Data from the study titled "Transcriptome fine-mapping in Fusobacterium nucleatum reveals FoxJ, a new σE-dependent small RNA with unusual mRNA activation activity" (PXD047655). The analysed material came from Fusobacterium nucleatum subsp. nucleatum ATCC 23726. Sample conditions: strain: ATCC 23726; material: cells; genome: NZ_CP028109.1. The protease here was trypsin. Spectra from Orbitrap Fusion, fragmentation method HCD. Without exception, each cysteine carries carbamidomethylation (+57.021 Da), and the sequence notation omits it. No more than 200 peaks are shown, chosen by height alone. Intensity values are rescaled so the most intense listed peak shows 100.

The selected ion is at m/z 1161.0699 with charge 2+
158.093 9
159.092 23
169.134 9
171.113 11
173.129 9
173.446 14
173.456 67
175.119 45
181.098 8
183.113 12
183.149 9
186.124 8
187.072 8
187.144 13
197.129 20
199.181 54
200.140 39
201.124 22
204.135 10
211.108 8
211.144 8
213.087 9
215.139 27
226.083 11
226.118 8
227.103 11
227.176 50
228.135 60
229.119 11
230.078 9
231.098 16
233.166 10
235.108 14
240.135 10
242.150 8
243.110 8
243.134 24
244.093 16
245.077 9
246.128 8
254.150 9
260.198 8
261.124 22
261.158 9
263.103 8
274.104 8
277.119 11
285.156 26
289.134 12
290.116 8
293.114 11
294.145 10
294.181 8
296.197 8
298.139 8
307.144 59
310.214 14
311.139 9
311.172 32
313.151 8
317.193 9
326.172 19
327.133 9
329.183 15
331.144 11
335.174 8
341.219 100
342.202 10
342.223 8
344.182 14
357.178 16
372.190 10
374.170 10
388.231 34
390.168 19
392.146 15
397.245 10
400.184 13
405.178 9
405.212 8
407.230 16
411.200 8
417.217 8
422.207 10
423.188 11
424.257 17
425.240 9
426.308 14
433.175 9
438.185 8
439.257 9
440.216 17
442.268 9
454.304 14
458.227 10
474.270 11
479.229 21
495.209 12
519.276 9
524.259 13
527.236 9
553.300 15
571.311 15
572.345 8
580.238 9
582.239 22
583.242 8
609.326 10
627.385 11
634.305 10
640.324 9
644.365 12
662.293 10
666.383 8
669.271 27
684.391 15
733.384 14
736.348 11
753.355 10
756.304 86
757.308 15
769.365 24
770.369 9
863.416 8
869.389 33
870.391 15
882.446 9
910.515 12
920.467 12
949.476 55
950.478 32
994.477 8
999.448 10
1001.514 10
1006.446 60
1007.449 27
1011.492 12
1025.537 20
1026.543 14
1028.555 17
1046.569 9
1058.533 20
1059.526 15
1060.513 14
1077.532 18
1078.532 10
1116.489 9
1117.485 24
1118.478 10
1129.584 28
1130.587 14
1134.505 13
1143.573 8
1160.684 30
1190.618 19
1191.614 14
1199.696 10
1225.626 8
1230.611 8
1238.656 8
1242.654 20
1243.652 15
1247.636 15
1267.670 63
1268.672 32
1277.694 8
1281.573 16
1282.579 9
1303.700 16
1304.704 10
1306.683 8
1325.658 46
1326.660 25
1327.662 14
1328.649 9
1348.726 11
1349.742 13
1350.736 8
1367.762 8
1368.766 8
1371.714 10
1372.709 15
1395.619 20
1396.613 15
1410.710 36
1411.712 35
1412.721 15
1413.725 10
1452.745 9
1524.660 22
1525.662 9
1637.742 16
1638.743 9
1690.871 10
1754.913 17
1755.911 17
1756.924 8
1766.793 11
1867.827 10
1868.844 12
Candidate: LLNLTELENFQHISSSGMCK (near certain, 99%)
Modifications: only the fixed ones | Formula: C99H161N27O33S2 | Monoisotopic mass: 2320.1192 Da | Error: +2.6 ppm | Share of listed intensity explained: 30% | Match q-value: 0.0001 | From protein: Putative CoA-substrate-specific enzyme activase (HMPREF0397_0893, D5RCF8) | Protein's organism: Fusobacterium nucleatum
Marked peaks:
307.144 y(2)
438.185 y(3)
495.209 y(4)
582.239 y(5)
669.271 y(6)
756.304 y(7)
869.389 y(8)
1006.446 y(9)
1134.505 y(10)
1281.573 y(11)
1395.619 y(12)
1524.660 y(13)
1637.742 y(14)
1766.793 y(15)
1867.827 y(16)
227.176 b(2)
341.219 b(3)
454.304 b(4)
684.391 b(6)
1452.745 b(12)
289.134 y(2)-H2O
290.116 y(2)-NH3
1116.489 y(10)-H2O
1117.485 y(10)-NH3
666.383 b(6)-H2O
199.181 a(2)
426.308 a(4)
311.172 internal NLT-H2O
326.172 internal LTE-H2O
329.183 internal NLT
344.182 internal LTE
357.178 internal LEN
442.268 internal LNLT
458.227 internal NLTE
527.236 internal NFQH
342.223 b(3) M+1
583.242 y(5) M+1
757.308 y(7) M+1
870.391 y(8) M+1
1007.449 y(9) M+1
1282.579 y(11) M+1
1396.613 y(12) M+1
1525.662 y(13) M+1
1638.743 y(14) M+1
1868.844 y(16) M+1